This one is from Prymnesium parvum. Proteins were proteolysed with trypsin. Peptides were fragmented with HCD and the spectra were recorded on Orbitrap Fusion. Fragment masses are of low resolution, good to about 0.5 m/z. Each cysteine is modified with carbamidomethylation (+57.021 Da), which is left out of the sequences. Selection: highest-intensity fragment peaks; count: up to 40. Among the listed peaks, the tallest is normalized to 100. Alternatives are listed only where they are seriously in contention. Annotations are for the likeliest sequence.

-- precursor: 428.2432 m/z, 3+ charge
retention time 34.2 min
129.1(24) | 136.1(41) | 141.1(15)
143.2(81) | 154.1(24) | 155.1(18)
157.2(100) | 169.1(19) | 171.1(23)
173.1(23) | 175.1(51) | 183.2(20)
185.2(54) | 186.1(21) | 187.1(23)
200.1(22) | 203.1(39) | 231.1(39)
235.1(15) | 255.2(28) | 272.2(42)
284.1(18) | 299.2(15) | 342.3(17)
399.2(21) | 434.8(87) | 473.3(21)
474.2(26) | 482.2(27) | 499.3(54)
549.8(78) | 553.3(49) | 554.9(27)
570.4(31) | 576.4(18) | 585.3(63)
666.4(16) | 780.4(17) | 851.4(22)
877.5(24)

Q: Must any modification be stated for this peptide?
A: No, there is none to report.

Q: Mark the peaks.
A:
- 157.2: a2+
- 175.1: y1+
- 185.2: b2+
- 255.2: y2-NH3+
- 272.2: y2+
- 342.3: y6++
- 399.2: y7++
- 434.8: y8++
- 482.2: y4-NH3+
- 499.3: y4+ or y9++
- 549.8: y10++
- 553.3: y5-NH3+
- 554.9: b11++
- 570.4: y5+
- 576.4: y11-H2O++
- 585.3: y11++
- 666.4: y6-NH3+
- 780.4: y7-NH3+

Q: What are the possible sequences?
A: LATEANLAARPR - 99%

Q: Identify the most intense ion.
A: The peak at m/z 157.2 comes from a2+, that is, the first 2 residues (LA), charge 1+, minus CO.

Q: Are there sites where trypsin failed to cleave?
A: Missed sites: 0.